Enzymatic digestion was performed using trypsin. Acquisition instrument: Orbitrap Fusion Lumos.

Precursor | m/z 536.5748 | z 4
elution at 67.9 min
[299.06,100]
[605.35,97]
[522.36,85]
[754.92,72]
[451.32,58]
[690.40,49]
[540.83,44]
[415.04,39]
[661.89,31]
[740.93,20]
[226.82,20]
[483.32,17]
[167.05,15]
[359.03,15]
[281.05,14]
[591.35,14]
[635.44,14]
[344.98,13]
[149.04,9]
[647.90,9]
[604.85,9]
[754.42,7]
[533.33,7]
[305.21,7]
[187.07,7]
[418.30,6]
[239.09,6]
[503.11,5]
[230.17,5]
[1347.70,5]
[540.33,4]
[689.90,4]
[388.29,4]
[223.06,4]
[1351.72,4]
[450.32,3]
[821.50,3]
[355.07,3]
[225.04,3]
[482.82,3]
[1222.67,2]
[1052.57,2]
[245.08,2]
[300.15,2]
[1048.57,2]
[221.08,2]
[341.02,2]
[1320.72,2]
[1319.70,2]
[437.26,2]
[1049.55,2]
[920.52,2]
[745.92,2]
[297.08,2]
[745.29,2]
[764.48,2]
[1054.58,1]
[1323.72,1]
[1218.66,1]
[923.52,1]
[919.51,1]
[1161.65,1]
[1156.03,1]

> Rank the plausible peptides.
[TMTpro]-LDK[TMTpro]DELGEIAK[TMTpro]
Estimated probability: 99%
Runners-up: n/a

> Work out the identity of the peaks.
internal-GE at 187.07; internal-DE at 245.08; internal-ELG at 300.15; whole tag at 305.21; b1 at 418.30; y1 at 451.32; b3^2 at 483.32; y2 at 522.36; b2 at 533.33; b4^2 at 540.83; b5^2 at 605.35; y3 at 635.44; b6^2 at 661.89; b7^2 at 690.40; b8-18^2 at 745.92; b8^2 at 754.92; y4 at 764.48; y5 at 821.50

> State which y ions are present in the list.
y1, y2, y3, y4 and y5.